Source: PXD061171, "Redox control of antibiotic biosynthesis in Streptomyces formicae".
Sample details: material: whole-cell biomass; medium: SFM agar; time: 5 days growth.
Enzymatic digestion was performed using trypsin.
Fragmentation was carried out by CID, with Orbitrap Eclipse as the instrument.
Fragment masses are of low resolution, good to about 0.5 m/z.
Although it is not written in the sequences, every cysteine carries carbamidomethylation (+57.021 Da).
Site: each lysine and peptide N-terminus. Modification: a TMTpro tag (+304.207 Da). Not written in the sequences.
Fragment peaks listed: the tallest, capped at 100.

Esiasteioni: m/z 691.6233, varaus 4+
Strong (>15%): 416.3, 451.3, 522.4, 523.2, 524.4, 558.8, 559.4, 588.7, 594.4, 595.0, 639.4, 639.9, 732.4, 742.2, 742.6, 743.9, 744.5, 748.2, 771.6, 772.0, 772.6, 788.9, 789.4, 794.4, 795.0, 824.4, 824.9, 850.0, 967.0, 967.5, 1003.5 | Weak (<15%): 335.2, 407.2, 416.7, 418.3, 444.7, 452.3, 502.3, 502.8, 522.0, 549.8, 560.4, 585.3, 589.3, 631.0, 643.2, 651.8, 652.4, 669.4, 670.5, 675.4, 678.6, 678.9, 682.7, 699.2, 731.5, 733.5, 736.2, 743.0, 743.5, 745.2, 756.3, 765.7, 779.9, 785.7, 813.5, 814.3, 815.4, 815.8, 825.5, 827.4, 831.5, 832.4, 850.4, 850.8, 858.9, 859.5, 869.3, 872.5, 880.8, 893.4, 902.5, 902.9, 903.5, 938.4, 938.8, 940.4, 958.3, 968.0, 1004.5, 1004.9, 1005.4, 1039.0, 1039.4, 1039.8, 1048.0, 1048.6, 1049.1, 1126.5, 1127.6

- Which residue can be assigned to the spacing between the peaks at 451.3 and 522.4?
  They sit 71.1 apart, and that matches alanine (A) (residue mass 71.0).

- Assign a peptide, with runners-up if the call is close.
  * LAADGVGDLADAITESFGSFAK [0.99]

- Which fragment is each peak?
  522.4	y2+
451.3	y1+
594.4	b10++
558.8	b9++
824.4	y13++
743.9	b13++
732.4	b5+
794.4	b14++
967.0	y16++ or b17-H2O++
1003.5	b8+
789.4	y12++
523.2	y2+ isotope
639.4	y9++
850.0	b15-H2O++
452.3	y1+ isotope
731.5	y11++
669.4	y3+
651.8	b11++
831.5	b6+
1004.5	b8+ isotope
813.5	y5+
902.9	b16++
670.5	y3+ isotope
756.3	y4+
675.4	b4+
418.3	b1+
733.5	b5+ isotope
832.4	b6+ isotope
814.3	y5+ isotope

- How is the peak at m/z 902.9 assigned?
  The annotation at m/z 902.9 is b16++, which stands for the first 16 residues (LAADGVGDLADAITES), charge 2+.

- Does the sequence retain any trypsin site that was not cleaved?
  No.

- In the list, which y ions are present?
  y1, y2, y3, y4, y5, y9, y11, y12 and y13.